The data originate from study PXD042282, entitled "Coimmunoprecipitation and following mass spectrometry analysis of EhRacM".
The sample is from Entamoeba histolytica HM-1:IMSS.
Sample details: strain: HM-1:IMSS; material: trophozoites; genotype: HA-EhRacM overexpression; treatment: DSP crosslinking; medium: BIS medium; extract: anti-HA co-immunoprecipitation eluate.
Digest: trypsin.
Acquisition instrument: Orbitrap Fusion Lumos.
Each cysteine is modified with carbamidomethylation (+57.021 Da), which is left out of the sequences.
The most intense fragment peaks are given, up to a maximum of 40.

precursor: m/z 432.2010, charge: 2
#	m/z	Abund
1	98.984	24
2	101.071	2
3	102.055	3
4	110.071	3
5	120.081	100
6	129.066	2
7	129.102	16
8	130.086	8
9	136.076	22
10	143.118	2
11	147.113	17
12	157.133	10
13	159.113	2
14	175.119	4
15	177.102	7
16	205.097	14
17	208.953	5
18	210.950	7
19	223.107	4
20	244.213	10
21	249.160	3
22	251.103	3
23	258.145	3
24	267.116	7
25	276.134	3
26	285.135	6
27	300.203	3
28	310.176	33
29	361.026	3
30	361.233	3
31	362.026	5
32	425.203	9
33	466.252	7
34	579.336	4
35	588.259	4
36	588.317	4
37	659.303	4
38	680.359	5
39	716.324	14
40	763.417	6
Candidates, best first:
1. FGAYN[+0.9840]YK | 0.99
Mods: deamidation on N5; Monoisotopic mass: 862.3861 Da; Precursor mass error: +1.5 ppm; Matched intensity: 65%; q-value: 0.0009; Measured neutral mass: 862.387 Da; Order taken from the database: none
Peak annotations: 101.071 (GA-CO internal); 120.081 (imm F); 129.066 (GA internal); 129.102 (y1-H2O); 130.086 (y1-NH3); 136.076 (imm Y); 147.113 (y1); 177.102 (a2); 205.097 (b2); 276.134 (b3); 310.176 (y2); 425.203 (y3); 659.303 (y5); 716.324 (y6)